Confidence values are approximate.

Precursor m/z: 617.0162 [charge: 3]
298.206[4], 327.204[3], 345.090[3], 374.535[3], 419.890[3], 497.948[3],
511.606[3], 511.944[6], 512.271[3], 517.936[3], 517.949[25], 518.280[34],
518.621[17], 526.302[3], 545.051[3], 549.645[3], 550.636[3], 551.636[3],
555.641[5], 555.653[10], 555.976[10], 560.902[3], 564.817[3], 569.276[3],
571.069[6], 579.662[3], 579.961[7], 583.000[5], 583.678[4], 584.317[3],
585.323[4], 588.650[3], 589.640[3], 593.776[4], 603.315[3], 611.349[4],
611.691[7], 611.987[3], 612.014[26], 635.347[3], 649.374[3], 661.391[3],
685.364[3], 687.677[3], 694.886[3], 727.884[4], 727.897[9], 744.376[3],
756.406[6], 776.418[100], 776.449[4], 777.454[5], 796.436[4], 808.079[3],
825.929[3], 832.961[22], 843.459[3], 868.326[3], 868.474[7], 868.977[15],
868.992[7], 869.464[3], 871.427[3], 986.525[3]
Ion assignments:
584.317: y4
685.364: y5 +T
756.406: y6 +A
871.427: y7 +D
727.897: y12(2+)
776.418: y13(2+) +P
517.949: y13(3+)
832.961: y14(2+) +L
555.641: y14(3+)
868.474: y15(2+) +A
611.349: precursor-17(3+)
518.280: y13(3+) iso1
Possible identities:
1) LALPSVRQIDATYVRF: confident, 99%
Mods: none
Precursor error: +0.5 ppm
Cleavages seen: 8 of 15
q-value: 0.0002
Protein: Protein phosphatase 1 regulatory subunit 7 (Ppp1r7, Q3UM45)
Position in protein: 346-361
Organism: Mus musculus
Residues whose order the peaks leave open: S5-I9, Y13-F16

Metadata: Source organism: Mus musculus. The sample: material: cerebellum; extract: endogenous peptide extract. No protease digestion was performed before the peptides were measured. Instrument of acquisition: timsTOF HT.